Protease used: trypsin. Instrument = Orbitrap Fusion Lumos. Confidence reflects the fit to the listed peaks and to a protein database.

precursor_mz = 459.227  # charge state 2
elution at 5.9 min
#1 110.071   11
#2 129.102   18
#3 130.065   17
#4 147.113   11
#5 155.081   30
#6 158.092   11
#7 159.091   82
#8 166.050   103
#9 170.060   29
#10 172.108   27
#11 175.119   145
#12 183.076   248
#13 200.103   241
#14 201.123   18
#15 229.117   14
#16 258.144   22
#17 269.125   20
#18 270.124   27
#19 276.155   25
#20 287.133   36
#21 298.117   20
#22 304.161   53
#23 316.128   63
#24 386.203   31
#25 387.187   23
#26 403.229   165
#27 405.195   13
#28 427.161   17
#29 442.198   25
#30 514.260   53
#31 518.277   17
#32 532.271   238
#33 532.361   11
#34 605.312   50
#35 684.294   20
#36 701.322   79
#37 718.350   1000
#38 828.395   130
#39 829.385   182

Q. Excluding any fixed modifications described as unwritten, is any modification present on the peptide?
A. Modifications to report: none.

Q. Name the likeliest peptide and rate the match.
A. AQWEVER, very strong, 99%

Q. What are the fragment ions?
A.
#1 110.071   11 unknown
#2 129.102   18 unknown
#3 130.065   17 unknown
#4 147.113   11 unknown
#5 155.081   30 unknown
#6 158.092   11 y1-NH3
#7 159.091   82 immonium W
#8 166.050   103 unknown
#9 170.060   29 unknown
#10 172.108   27 a2
#11 175.119   145 y1
#12 183.076   248 b2-NH3
#13 200.103   241 b2
#14 201.123   18 internal-EV-CO
#15 229.117   14 internal-EV
#16 258.144   22 unknown
#17 269.125   20 unknown
#18 270.124   27 unknown
#19 276.155   25 unknown
#20 287.133   36 y2-NH3
#21 298.117   20 internal-WE-H2O
#22 304.161   53 y2
#23 316.128   63 internal-WE
#24 386.203   31 y3-NH3
#25 387.187   23 unknown
#26 403.229   165 y3
#27 405.195   13 unknown
#28 427.161   17 unknown
#29 442.198   25 unknown
#30 514.260   53 y4-H2O
#31 518.277   17 unknown
#32 532.271   238 y4
#33 532.361   11 unknown
#34 605.312   50 unknown
#35 684.294   20 unknown
#36 701.322   79 y5-NH3
#37 718.350   1000 y5
#38 828.395   130 y6-H2O
#39 829.385   182 y6-NH3

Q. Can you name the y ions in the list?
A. y1, y2, y3, y4 and y5.

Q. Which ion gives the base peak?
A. At m/z 718.350: y5, corresponding to the last 5 residues (WEVER), charge 1+.

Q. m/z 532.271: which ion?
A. The ion y4 accounts for m/z 532.271: the last 4 residues (EVER), charge 1+.

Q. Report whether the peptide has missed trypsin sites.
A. Zero.